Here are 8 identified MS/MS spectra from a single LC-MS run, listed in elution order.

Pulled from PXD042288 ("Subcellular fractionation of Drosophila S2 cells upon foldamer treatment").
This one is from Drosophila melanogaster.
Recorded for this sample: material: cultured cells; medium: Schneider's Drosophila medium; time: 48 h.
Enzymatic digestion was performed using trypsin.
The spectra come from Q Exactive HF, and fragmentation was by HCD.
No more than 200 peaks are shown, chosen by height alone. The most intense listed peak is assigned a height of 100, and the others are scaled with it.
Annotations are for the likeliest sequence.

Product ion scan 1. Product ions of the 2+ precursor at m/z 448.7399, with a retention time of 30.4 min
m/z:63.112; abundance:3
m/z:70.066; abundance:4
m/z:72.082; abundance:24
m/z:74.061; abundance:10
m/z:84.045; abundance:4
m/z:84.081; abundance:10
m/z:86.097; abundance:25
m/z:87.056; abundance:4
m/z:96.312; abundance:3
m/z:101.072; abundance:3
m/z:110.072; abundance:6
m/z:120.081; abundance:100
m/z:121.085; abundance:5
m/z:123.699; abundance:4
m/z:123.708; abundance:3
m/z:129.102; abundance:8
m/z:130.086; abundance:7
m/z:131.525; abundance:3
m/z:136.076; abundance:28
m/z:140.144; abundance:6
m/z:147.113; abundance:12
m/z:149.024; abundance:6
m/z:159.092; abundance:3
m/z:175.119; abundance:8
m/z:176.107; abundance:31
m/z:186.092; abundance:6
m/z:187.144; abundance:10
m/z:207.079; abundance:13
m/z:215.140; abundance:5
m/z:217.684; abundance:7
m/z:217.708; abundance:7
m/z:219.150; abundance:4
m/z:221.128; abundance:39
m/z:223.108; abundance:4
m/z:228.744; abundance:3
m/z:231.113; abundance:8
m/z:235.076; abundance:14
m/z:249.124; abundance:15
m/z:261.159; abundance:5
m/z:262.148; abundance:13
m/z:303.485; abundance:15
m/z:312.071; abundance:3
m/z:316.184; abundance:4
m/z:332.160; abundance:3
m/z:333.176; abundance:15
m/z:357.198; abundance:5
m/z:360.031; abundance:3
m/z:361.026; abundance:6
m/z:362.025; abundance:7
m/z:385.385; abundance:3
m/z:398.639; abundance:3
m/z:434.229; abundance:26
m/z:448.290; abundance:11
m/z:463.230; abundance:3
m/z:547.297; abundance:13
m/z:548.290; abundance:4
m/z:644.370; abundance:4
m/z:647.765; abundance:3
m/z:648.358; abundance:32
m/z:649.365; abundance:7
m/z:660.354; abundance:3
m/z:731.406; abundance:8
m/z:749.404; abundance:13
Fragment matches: imm. T = 74.061 | imm. K-NH3 = 84.081 | imm. L/I = 86.097 | imm. F = 120.081 | imm. F 13C = 121.085 | y1-H2O = 129.102 | y1-NH3 = 130.086 | y1 = 147.113 | internal TI-CO = 187.144 | internal TI = 215.140 | a2 = 221.128 | b2-H2O = 231.113 | b2 = 249.124 | b3-H2O = 332.160 | y3 = 333.176 | y4 = 434.229 | y6 = 648.358 | y6 13C = 649.365 | y7 = 749.404
Peptide candidates: {"FTTITADK": "confident, 99%"}

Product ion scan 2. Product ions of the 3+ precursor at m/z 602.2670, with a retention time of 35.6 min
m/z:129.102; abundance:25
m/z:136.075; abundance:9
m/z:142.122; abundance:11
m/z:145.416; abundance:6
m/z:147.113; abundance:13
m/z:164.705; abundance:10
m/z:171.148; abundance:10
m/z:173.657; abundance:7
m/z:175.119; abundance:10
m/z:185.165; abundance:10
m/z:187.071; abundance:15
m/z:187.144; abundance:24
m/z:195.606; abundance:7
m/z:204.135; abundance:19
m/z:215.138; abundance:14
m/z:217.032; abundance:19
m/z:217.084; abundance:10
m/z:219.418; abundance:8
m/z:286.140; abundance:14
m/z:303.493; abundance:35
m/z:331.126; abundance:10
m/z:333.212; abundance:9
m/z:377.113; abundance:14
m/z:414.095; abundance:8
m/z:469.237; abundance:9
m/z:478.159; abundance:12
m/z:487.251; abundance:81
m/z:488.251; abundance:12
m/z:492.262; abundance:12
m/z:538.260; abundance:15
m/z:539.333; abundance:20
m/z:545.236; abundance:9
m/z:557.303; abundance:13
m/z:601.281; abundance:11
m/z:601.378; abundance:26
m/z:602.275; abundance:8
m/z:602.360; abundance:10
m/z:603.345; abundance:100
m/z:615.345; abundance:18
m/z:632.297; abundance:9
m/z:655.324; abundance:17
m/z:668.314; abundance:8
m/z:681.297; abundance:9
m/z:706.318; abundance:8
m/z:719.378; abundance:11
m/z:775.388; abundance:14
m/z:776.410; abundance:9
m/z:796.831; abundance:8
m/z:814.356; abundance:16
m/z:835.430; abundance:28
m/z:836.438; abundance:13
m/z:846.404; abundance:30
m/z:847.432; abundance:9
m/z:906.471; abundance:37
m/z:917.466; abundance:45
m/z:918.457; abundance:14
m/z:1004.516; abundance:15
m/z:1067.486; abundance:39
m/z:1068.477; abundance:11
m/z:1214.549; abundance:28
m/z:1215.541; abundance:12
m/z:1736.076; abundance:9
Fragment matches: y1-H2O = 129.102 | imm. Y = 136.075 | y1 = 147.113 | a2 = 187.144 | y4++ = 195.606 | y2 = 204.135 | b2 = 215.138 | internal TDN = 331.126 | internal DNM[+15.9949] = 377.113 | y5-H2O = 469.237 | internal TDNM[+15.9949] = 478.159 | y5 = 487.251 | y5 13C = 488.251 | y6 = 615.345 | y12++ = 681.297 | y8 = 835.430 | y8 13C = 836.438 | y9 = 906.471 | y10 = 1067.486 | y11 = 1214.549
Peptide candidates: {"ITDNM[+15.9949]FC[+58.0055]AGYKPGEGK": "fairly confident, 90%"}
Protein's organism: Bos taurus

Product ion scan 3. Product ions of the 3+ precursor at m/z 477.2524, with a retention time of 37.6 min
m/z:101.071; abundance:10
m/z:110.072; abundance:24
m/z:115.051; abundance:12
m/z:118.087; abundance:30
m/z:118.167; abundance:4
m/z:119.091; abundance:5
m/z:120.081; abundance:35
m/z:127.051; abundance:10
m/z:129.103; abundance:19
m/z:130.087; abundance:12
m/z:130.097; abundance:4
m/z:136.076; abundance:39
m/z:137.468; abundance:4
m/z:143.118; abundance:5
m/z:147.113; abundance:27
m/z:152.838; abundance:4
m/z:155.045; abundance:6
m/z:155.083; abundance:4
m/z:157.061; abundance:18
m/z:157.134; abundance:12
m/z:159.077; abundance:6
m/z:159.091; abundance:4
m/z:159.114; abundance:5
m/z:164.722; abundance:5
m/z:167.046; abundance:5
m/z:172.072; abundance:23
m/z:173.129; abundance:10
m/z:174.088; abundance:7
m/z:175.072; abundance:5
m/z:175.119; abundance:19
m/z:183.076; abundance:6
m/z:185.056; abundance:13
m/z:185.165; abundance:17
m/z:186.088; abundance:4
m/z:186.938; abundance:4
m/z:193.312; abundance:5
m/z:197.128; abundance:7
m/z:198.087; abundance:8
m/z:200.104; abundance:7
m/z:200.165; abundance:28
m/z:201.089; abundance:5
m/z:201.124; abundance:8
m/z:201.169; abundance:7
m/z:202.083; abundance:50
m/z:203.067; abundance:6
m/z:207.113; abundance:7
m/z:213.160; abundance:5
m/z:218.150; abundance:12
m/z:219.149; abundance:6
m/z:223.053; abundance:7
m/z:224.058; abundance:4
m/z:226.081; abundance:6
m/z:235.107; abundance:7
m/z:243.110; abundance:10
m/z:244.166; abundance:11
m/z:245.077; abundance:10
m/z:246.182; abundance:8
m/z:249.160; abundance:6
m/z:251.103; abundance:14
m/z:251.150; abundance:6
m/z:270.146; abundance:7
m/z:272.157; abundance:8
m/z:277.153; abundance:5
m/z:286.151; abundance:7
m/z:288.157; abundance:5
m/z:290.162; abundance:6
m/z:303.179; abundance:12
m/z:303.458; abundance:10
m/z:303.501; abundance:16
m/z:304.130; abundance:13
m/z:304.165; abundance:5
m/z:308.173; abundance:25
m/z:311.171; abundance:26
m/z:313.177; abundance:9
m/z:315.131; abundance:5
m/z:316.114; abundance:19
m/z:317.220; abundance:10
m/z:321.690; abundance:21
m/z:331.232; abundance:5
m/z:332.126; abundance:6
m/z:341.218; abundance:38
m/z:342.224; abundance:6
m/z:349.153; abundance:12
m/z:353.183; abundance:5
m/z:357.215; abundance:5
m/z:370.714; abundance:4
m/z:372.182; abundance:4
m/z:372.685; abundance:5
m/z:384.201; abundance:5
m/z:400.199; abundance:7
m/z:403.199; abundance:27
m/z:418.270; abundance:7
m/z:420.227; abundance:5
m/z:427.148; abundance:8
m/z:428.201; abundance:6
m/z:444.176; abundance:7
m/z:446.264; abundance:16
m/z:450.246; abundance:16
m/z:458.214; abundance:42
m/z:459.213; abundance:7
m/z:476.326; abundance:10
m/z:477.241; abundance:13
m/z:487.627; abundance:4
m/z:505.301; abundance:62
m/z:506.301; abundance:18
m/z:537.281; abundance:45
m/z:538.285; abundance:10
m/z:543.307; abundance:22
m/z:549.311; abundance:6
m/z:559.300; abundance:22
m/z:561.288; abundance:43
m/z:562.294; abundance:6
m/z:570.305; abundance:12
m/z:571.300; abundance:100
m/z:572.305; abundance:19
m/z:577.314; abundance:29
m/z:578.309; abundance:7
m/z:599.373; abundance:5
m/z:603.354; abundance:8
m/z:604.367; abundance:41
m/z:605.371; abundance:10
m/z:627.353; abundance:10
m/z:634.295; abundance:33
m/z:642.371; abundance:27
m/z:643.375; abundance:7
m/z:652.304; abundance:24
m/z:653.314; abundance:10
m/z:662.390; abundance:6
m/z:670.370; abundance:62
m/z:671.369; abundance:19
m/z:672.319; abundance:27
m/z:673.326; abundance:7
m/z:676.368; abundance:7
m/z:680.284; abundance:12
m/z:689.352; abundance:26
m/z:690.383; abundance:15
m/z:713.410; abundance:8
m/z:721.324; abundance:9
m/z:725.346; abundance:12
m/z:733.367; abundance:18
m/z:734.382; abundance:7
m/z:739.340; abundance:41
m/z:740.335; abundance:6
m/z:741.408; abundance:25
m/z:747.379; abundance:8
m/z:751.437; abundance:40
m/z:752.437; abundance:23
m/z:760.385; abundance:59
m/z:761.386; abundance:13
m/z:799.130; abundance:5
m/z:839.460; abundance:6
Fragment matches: imm. Q = 101.071 | y1-H2O = 129.103 | y1-NH3 = 130.087 | y1 = 147.113 | imm. W = 159.091 | y3++ = 159.114 | y2 = 246.182 | b4-H2O++ = 277.153 | b4++ = 286.151 | internal AQD = 315.131 | internal DEA = 316.114 | y3 = 317.220 | y7-NH3++ = 372.182 | internal AQDE = 444.176 | y4 = 446.264 | b3 = 458.214 | b3 13C = 459.213 | a4 = 543.307 | y5 = 561.288 | y5 13C = 562.294 | b4 = 571.300 | b4 13C = 572.305 | a5 = 642.371 | a5 13C = 643.375 | b5 = 670.370 | b5 13C = 671.369 | y6-NH3 = 672.319 | y6-NH3 13C = 673.326 | y6 = 689.352 | a6 = 713.410 | b6 = 741.408 | y7 = 760.385 | y7 13C = 761.386
Peptide candidates: {"WRDLVAQDEAVK": "confident, 99%"}
Protein's organism: Drosophila melanogaster
Probable co-eluting peptide: GLHPTAISDSFQR, 3+, precursor 476.91. Ions: y1 = 175.119 | y2 = 303.179 | b3 = 308.173 | y3 = 450.246 | y4 = 537.281 | b6 = 577.314 | y5 = 652.304 | y6 = 739.340

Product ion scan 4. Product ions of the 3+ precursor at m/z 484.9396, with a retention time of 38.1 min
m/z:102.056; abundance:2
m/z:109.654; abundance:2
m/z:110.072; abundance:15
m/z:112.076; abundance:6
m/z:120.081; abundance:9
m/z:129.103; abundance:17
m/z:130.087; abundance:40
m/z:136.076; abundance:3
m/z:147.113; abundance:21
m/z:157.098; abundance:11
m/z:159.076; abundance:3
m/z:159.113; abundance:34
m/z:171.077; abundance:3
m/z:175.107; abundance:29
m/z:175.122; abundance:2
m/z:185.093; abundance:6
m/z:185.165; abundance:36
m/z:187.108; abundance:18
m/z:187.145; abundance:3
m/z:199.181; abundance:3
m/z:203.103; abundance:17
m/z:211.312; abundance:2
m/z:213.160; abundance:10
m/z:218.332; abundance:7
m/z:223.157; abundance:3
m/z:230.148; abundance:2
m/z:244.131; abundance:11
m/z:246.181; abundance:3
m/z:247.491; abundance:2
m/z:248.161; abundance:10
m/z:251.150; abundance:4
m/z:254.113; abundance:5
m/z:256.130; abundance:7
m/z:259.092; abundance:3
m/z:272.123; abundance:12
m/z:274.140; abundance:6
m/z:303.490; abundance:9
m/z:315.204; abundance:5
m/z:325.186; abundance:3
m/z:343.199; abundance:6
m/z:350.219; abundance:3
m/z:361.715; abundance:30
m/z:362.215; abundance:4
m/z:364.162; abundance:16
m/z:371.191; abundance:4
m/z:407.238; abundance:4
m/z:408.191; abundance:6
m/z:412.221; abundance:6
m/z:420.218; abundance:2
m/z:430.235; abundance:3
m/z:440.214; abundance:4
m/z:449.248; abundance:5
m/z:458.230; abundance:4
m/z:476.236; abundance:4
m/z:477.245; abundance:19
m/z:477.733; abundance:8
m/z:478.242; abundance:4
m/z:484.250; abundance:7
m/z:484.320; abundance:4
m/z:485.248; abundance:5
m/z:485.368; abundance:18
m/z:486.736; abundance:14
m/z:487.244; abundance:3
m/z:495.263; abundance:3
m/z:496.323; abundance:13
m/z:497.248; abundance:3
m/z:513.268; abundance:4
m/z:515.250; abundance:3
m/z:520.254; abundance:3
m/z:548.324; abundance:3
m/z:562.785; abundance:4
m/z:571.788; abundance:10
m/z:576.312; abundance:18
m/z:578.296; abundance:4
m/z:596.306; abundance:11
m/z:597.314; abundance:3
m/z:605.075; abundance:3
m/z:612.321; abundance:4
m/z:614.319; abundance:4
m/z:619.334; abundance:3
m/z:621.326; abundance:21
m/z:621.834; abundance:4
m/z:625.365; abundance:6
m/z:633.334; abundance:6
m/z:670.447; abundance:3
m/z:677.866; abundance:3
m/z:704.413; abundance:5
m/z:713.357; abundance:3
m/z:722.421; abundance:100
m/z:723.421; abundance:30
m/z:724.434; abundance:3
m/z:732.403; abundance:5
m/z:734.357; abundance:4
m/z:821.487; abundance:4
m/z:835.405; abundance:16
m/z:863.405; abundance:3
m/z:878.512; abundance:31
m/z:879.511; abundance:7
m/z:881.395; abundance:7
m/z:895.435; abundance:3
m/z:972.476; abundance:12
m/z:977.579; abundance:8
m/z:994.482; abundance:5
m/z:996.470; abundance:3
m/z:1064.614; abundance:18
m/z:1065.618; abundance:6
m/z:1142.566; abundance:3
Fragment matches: imm. E = 102.056 | imm. H = 110.072 | y1-H2O = 129.103 | y1-NH3 = 130.087 | y1 = 147.113 | internal VG = 157.098 | internal SV-CO = 159.113 | a2 = 175.107 | b2-H2O = 185.093 | internal IV-CO = 185.165 | internal SV = 187.108 | b2 = 203.103 | internal IV = 213.160 | internal HI-CO = 223.157 | internal SVG = 244.131 | y2 = 246.181 | internal HI = 251.150 | internal SVS-H2O = 256.130 | b3-H2O = 272.123 | internal SVS = 274.140 | internal VSVG = 343.199 | internal HIV = 350.219 | y6++ = 361.715 | y6++ 13C = 362.215 | internal PEH = 364.162 | b4-H2O = 371.191 | b5-H2O = 458.230 | b5 = 476.236 | internal PEHI = 477.245 | y4 = 496.323 | internal PEHIV = 576.312 | b7-H2O = 614.319 | y5 = 625.365 | y6-H2O = 704.413 | y6 = 722.421 | y6 13C = 723.421 | y7 = 821.487 | y8 = 878.512 | y8 13C = 879.511 | y9 = 977.579 | y10 = 1064.614 | y10 13C = 1065.618
Peptide candidates: {"TTSVSVGVPEHIVK": "confident, 99%"}
Protein's organism: Drosophila melanogaster

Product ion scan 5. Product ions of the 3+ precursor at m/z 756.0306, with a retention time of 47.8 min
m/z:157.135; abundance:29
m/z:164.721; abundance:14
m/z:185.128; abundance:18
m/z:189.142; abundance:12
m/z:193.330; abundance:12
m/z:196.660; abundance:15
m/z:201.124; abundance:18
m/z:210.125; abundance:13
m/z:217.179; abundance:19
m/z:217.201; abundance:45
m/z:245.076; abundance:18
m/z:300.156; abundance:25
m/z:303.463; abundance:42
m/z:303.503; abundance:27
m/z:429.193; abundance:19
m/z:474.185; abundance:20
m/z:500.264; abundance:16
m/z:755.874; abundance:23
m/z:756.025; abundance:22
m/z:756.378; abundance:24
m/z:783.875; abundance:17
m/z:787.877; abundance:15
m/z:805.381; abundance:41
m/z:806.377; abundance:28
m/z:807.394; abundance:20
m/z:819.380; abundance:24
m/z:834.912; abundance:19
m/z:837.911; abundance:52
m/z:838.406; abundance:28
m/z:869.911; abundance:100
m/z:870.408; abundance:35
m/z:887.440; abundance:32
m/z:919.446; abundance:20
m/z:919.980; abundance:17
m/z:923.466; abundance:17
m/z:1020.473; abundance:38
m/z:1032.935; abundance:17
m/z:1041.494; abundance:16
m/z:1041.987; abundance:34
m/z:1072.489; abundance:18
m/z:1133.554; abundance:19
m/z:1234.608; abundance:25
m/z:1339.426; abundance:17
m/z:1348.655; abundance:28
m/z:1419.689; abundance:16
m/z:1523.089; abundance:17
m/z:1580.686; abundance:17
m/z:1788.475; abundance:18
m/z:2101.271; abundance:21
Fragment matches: a2 = 157.135 | b2 = 185.128 | b3 = 300.156 | b4 = 429.193 | precursor+++ = 756.025 | y13++ = 783.875 | y14++ = 819.380 | y15-CH4SO++ = 837.911 | y15-CH4SO++ 13C = 838.406 | y15++ = 869.911 | y15++ 13C = 870.408 | y16-CH4SO++ = 887.440 | y16++ = 919.446 | y8 = 1020.473 | y18++ = 1041.494 | y18++ 13C = 1041.987 | y9 = 1133.554 | y10 = 1234.608 | y11 = 1348.655 | y12 = 1419.689
Peptide candidates: {"LADEVTAM[+15.9949]ANTLC[+58.0055]ELRQEGK": "fairly confident, 90%"}
Protein's organism: Drosophila melanogaster

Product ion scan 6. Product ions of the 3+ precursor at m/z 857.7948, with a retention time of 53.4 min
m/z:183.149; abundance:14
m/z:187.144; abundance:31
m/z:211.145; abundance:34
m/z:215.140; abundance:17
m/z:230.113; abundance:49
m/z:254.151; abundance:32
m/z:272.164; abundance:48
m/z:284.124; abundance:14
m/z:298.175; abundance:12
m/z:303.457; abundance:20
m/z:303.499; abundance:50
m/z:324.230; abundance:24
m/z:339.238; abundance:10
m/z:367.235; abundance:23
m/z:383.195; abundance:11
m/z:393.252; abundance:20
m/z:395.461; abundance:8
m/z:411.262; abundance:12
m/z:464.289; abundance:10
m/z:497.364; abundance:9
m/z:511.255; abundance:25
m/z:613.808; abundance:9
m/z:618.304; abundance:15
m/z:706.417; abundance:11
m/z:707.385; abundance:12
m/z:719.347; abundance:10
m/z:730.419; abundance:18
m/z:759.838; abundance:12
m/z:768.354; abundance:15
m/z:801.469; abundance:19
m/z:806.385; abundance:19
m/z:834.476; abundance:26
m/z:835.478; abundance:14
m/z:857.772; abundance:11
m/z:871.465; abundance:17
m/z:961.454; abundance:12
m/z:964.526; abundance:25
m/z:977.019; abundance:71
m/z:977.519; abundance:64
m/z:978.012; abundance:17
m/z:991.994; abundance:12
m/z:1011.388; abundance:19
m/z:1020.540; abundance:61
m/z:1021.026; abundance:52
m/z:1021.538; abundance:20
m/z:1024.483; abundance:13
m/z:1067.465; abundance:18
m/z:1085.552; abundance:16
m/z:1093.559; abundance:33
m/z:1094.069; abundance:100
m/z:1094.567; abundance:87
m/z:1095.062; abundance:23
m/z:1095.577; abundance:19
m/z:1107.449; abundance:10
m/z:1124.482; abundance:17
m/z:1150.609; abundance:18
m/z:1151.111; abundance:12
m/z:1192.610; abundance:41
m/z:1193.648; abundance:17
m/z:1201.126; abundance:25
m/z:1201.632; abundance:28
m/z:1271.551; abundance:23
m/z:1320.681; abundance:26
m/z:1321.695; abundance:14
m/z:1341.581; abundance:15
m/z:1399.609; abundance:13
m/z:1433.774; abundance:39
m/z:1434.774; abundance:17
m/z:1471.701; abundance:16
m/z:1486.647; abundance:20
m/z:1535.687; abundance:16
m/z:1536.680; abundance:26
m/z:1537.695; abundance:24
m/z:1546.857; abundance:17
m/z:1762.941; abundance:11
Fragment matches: internal TI-CO = 187.144 | internal TI = 215.140 | b3-H2O = 254.151 | b3 = 272.164 | b4-H2O = 367.235 | y6 = 730.419 | y7 = 801.469 | y8 = 964.526 | y17++ = 977.019 | y17++ 13C = 977.519 | y17++ 13C2 = 978.012 | y18++ = 1020.540 | b20++ = 1085.552 | y9 = 1093.559 | y19++ = 1094.069 | y19++ 13C = 1094.567 | y19++ 13C2 = 1095.062 | y20++ = 1150.609 | y20++ 13C = 1151.111 | y10 = 1192.610 | y21++ = 1201.126 | y21++ 13C = 1201.632 | y11 = 1320.681 | y11 13C = 1321.695 | y12 = 1433.774 | y12 13C = 1434.774 | y13 = 1546.857
Peptide candidates: {"AVTIFSPDGHLLQVEYAQEAVRK": "confident, 99%"}
Protein's organism: Drosophila melanogaster

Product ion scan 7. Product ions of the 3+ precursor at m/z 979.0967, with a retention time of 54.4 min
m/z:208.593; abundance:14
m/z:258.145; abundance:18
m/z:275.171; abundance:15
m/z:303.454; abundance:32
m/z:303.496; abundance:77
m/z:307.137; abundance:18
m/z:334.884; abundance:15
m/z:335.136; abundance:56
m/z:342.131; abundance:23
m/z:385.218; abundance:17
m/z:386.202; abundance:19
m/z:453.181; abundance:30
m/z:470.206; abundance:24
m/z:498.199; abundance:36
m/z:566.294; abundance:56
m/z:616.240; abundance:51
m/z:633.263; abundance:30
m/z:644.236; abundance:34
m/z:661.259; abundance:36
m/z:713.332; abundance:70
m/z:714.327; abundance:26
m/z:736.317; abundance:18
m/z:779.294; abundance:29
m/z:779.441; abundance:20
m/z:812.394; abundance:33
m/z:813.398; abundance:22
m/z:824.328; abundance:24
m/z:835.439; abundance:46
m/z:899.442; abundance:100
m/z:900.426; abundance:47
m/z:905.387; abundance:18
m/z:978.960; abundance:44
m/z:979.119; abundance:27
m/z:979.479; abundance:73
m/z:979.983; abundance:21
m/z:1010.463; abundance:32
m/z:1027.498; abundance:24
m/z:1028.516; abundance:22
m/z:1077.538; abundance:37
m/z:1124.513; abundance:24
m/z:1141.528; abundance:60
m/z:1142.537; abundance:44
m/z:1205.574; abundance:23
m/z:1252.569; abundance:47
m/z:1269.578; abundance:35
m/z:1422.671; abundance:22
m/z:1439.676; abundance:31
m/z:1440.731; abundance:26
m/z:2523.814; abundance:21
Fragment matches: y2-NH3 = 258.145 | y2 = 275.171 | a3 = 307.137 | b3 = 335.136 | y3-H2O = 385.218 | y3-NH3 = 386.202 | a4 = 470.206 | b4 = 498.199 | y4 = 566.294 | a5 = 633.263 | b5-NH3 = 644.236 | b5 = 661.259 | y5 = 713.332 | y6 = 812.394 | y6 13C = 813.398 | b6 = 824.328 | y7 = 899.442 | y8-NH3 = 1010.463 | y8 = 1027.498 | y9-CH4SO = 1077.538 | y9-NH3 = 1124.513 | y9 = 1141.528 | y9 13C = 1142.537 | y10-NH3 = 1252.569 | y10 = 1269.578 | y12-NH3 = 1422.671 | y12 = 1439.676
Peptide candidates: {"YGNYYYYFM[Oxidation]NTGLQNQSVM[Oxidation]YQQK": "confident, 99%"}

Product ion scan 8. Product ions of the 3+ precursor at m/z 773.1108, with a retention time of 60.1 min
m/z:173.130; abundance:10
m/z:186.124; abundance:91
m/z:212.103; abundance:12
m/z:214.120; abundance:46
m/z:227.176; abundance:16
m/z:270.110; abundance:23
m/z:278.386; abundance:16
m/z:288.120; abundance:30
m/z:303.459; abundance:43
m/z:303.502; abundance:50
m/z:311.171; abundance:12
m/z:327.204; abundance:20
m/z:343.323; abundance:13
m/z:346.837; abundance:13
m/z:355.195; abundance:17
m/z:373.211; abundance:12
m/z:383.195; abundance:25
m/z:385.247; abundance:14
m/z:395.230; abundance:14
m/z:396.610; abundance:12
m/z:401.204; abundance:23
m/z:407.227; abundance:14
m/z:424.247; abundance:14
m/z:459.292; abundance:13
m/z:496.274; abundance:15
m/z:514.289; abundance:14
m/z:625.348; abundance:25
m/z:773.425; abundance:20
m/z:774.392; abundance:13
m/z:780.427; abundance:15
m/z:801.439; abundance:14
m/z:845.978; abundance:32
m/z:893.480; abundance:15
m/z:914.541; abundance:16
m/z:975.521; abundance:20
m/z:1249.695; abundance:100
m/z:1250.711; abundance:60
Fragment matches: internal LI = 227.176 | b3-H2O = 270.110 | b3 = 288.120 | a4 = 373.211 | b4-H2O = 383.195 | internal SALI = 385.247 | b4 = 401.204 | y4 = 459.292 | b5-H2O = 496.274 | b5 = 514.289 | y11++ = 625.348 | y14-H2O++ = 780.427 | y7 = 801.439 | y15++ = 845.978 | y8 = 914.541 | y11 = 1249.695
Peptide candidates: {"ESALILLQTVPTHIQVDAIQK": "fairly confident, 90%"}
Protein's organism: Drosophila melanogaster